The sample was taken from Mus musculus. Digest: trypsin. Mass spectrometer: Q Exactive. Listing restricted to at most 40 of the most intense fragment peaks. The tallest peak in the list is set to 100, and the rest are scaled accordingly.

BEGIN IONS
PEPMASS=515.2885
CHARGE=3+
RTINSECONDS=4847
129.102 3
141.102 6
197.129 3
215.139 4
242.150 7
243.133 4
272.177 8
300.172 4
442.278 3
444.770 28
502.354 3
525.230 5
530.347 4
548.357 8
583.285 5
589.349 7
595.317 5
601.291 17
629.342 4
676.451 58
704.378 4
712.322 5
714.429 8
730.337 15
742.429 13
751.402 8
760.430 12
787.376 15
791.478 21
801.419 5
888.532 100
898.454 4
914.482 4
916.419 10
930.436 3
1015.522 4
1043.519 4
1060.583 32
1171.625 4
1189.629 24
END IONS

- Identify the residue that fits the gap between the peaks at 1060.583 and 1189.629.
  Gap 129.046: glutamate (E), residue mass 129.043.

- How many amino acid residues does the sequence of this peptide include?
  13 residues in total.

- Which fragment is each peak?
  676.451 y5+; 791.478 y6+; 888.532 y7+; 444.770 y7++; 1060.583 y9+; 1189.629 y10+; 595.317 y10++; 242.150 b2+; 129.102 y1-H2O+; 1171.625 y10-H2O+; 215.139 int. IE-CO; 243.133 int. IE; 530.347 int. FRLI; 629.342 int. PDFRL; 742.429 int. PDFRLI

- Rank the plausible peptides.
  IQIEGDPDFRLIK
How sure: high

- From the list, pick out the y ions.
  y5, y6, y7, y9 and y10.

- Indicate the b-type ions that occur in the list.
  b2.

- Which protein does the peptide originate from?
  Periostin (Postn, Q62009), residues 705 to 717.

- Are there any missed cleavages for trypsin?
  missed=1; after R10.